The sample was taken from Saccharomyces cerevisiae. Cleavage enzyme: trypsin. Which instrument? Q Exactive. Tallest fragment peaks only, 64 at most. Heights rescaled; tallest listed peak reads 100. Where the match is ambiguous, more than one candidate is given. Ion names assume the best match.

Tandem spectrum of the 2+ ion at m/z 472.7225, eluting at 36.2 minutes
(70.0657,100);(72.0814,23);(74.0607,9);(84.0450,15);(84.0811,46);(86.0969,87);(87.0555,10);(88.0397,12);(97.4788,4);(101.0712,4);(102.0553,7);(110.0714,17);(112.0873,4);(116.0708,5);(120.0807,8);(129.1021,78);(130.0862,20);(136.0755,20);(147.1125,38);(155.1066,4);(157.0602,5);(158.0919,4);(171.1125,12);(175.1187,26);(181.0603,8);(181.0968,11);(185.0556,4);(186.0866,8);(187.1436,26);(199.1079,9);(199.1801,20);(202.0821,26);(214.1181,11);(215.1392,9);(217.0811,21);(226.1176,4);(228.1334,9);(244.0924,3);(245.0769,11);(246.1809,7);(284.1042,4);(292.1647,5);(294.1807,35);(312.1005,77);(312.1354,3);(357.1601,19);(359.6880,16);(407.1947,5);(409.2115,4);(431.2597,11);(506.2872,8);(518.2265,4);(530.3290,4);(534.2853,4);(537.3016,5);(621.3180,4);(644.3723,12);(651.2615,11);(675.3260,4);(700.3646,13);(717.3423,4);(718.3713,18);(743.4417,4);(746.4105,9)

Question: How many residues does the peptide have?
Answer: Number of residues: 7.

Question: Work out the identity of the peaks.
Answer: 147.1125 -> y1 +K, 294.1807 -> y2 +F, 409.2115 -> y3 +D, 537.3016 -> y4 +K, 700.3646 -> y5 +Y, 245.0769 -> b2 +DE, 651.2615 -> b5 +YKD, 129.1021 -> y1-H2O, 130.0862 -> y1-NH3, 518.2265 -> b4-H2O, 88.0397 -> a1, 217.0811 -> a2, 84.0450 -> immonium E-H2O, 84.0811 -> immonium K-NH3, 102.0553 -> immonium E, 120.0807 -> immonium F, 136.0755 -> immonium Y

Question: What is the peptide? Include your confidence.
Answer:
1. DEYKDFK, 0.99
Likely also present: SNVNVGQVK, charge 2, m/z 472.76; its peaks: 202.0821 -> b2, 246.1809 -> y2, 431.2597 -> y4, 530.3290 -> y5, 644.3723 -> y6, 743.4417 -> y7